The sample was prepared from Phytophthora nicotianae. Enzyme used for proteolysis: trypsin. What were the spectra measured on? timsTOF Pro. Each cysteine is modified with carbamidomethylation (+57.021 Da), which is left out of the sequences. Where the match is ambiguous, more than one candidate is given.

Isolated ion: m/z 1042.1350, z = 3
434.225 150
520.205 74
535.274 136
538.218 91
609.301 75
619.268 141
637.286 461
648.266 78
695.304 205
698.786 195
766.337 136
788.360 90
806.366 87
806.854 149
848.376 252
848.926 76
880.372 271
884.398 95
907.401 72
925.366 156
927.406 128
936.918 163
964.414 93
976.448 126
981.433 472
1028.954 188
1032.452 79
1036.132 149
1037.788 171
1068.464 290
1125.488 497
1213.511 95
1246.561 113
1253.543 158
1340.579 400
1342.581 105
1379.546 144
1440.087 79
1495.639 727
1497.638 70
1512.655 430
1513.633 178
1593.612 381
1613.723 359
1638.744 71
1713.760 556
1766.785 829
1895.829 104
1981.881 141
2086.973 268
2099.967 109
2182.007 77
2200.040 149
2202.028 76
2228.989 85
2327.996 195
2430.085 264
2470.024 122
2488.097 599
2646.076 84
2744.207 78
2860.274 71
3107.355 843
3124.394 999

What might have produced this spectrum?
TYSDAVCGAGETTTVVTASQGSTNACTADTK
Match probability: 99%

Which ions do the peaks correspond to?
ion	m/z
y4	434.225
b5-H2O	520.205
y5	535.274
b5	538.218
b6-H2O	619.268
b6	637.286
y6	695.304
y7	766.337
y16++	806.366
y8	880.372
b9	925.366
y9-NH3	964.414
y9	981.433
prec-H2O+++	1036.132
y10	1068.464
y11	1125.488
y12	1253.543
y13	1340.579
b15-H2O	1495.639
y15	1512.655
b15	1513.633
b17	1713.760
b18-H2O	1766.785
y19-NH3	1895.829
b20-H2O	1981.881
y22-H2O	2182.007
y22	2200.040
b25	2430.085
y25	2488.097
b28-H2O	2744.207
y29	2860.274

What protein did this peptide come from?
Uncharacterized protein (AM587_10004340, A0A0W8CW84), residues 1130 to 1160 (shared; other genes: 2).

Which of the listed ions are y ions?
y4, y5, y6, y7, y8, y9, y10, y11, y12, y13, y15, y16, y22, y25 and y29.

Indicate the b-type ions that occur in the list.
b5, b6, b9, b15, b17 and b25.

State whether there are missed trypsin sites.
Count: 0.